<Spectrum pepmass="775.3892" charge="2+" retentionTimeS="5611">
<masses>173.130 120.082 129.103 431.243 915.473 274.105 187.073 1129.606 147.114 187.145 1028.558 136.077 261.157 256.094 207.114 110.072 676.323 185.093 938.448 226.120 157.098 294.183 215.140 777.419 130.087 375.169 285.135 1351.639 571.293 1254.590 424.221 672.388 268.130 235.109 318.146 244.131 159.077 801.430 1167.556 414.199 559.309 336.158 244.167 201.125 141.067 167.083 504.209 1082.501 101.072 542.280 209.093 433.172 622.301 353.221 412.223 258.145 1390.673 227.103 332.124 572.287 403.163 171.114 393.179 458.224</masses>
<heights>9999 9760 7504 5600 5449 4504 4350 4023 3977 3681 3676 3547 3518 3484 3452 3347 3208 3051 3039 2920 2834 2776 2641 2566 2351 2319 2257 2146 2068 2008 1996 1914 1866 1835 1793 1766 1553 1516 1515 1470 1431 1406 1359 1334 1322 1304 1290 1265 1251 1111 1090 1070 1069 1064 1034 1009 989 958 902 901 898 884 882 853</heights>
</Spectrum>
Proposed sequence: ADSFTLNELQHFK
Est. probability: 0.99
PTMs: none | Elemental formula: C70H104N18O22 | Precursor mass error: +4.2 ppm | Intensity explained: 47% | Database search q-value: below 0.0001 | From protein: Septation protein 7 (SEP7, Q59VX8) | Precursor neutral mass: 1548.764 Da
Identified fragments: {"imm. Q": 101.072, "imm. H": 110.072, "imm. F": 120.082, "y1-H2O+": 129.103, "y1-NH3+": 130.087, "y1+": 147.114, "a2+": 159.077, "b2+": 187.073, "b3-H2O+": 256.094, "b3+": 274.105, "y2+": 294.183, "int. SFT-H2O": 318.146, "int. SFT": 336.158, "b4-H2O+": 403.163, "y3+": 431.243, "int. TLNE": 458.224, "b5-H2O+": 504.209, "y4-NH3+": 542.280, "y5+": 672.388, "y6+": 801.430, "y7+": 915.473, "y8+": 1028.558, "y9+": 1129.606}
Further peaks fit a co-eluting peptide: SIPSTQYGFFYNK, charge 2, m/z 776.38; its peaks: b2+ 201.125, y2+ 261.157, y3+ 424.221, y4+ 571.293, y7+ 938.448, y9+ 1167.556, y10+ 1254.590, y11+ 1351.639

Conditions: Source species: Candida albicans. Experimental condition: material: isolated mitochondria; extract: FASP trypsin digest. Peptides were produced with trypsin as the protease. Instrument: LTQ Orbitrap Elite (fragmentation by HCD).